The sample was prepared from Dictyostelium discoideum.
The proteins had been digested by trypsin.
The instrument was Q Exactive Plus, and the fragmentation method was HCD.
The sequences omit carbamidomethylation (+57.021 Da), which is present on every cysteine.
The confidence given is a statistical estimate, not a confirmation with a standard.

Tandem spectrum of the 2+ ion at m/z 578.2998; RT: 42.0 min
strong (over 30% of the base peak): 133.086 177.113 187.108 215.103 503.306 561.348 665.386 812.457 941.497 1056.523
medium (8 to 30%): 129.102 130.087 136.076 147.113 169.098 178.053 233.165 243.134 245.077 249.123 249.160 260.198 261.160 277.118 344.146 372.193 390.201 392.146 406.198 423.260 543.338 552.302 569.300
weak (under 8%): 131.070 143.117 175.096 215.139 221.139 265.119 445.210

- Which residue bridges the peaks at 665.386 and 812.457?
  The gap equals 147.071 and corresponds to phenylalanine (F), which has a residue mass of 147.068.

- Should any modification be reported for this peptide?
  No, there is none to report.

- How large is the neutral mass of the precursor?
  Applying (m/z − 1.00728) × 2 yields 1154.585 Da.

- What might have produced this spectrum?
  VDEFLEYIK - confident

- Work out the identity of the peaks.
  {"129.102": "y1-H2O", "130.087": "y1-NH3", "136.076": "imm Y", "147.113": "y1", "187.108": "a2", "215.103": "b2", "215.139": "internal LE-CO", "233.165": "internal FL-CO", "243.134": "internal LE", "245.077": "internal DE", "249.123": "internal EF-CO", "260.198": "y2", "261.160": "internal FL", "277.118": "internal EF", "344.146": "b3", "372.193": "internal EFL-H2O", "390.201": "internal EFL", "392.146": "internal DEF", "406.198": "internal LEY", "423.260": "y3", "552.302": "y4", "569.300": "parent-H2O^2+", "665.386": "y5", "812.457": "y6", "941.497": "y7", "1056.523": "y8"}

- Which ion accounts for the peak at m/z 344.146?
  The peak at m/z 344.146 comes from b3, that is, the first 3 residues (VDE), charge 1+.

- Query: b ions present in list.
  b2 and b3.